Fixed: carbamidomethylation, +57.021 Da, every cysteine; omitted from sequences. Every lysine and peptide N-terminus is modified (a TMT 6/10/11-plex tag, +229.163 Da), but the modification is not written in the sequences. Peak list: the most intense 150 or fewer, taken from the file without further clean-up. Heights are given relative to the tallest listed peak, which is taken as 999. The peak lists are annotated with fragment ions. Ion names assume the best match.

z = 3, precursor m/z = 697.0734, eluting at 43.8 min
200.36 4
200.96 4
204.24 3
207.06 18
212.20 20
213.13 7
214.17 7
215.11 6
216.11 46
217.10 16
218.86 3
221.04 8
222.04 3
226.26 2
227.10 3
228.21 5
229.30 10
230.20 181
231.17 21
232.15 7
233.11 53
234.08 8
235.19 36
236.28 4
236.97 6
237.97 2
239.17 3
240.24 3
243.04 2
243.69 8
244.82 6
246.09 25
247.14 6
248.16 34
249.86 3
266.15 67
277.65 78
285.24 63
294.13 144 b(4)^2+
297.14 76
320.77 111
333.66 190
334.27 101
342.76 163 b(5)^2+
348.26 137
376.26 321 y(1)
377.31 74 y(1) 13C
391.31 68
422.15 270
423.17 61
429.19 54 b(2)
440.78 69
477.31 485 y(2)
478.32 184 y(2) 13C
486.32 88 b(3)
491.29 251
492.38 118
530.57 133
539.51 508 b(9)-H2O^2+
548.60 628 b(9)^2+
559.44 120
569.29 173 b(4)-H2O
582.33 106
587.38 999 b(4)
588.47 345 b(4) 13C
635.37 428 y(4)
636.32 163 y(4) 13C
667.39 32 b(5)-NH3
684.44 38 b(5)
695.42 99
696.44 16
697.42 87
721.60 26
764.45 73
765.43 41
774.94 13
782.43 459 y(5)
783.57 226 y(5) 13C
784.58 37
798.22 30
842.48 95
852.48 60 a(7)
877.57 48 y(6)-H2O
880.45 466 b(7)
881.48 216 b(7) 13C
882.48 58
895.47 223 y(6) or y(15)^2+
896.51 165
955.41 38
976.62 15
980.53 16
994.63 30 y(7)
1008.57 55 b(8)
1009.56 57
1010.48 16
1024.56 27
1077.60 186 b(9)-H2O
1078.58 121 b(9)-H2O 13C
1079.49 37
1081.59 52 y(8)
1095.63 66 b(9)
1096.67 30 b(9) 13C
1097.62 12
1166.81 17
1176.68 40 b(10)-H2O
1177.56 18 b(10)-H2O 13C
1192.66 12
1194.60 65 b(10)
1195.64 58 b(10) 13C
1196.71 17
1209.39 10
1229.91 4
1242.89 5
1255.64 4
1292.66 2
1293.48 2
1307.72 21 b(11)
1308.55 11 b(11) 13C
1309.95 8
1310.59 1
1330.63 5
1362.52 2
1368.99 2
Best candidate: AQGTPPVQSVIFSATK
Certainty: secure
PTMs: only the fixed ones; Theoretical neutral mass: 2088.1985 Da; Protein's organism: Mus musculus; Observed mass: 2088.198 Da

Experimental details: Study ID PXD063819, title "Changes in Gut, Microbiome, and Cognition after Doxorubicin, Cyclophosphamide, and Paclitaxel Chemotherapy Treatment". The sample under study is from Mus musculus. Protease: trypsin. Spectrometer: Orbitrap Eclipse. Fragments were measured at unit resolution, so match them within 0.5 m/z.